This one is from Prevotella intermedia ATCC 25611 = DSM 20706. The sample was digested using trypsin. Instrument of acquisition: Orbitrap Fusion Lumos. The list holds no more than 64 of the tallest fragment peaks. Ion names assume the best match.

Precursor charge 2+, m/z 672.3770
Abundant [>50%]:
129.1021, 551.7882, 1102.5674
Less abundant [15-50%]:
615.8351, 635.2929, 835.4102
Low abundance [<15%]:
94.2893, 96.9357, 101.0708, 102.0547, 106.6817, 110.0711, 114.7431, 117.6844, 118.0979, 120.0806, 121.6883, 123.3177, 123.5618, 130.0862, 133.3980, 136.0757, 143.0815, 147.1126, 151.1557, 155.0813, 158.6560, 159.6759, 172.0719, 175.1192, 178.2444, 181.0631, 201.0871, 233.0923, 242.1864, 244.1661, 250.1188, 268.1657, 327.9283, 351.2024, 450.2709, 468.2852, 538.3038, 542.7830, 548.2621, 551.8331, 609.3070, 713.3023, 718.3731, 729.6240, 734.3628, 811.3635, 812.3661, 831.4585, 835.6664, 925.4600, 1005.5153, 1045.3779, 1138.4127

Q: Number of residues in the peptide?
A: 13 residues.

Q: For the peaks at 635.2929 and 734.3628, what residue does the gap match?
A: The two peaks differ by 99.0699; this matches valine (V), residue mass 99.0684.

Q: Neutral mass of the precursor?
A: The calculation (m/z − 1.00728) × 2 returns 1342.739 Da.

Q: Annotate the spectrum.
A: y1 at 175.1192, y5 at 548.2621, y6 at 635.2929, y7 at 734.3628, y8 at 835.4102, y10 at 1005.5153, y11 at 1102.5674, y11^2 at 551.7882, y12^2 at 615.8351, b2 at 242.1864, y11-H2O^2 at 542.7830, internal PG at 155.0813, internal PGI at 268.1657, internal PGITV at 468.2852, immonium Q at 101.0708

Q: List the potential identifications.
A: IKPGITVSMGGQR (99%)

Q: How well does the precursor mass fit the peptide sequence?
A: Expected m/z 672.3768; deviation +0.3 ppm.

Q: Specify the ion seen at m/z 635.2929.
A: Peak at m/z 635.2929, assigned y6: the last 6 residues (SMGGQR), charge 1+.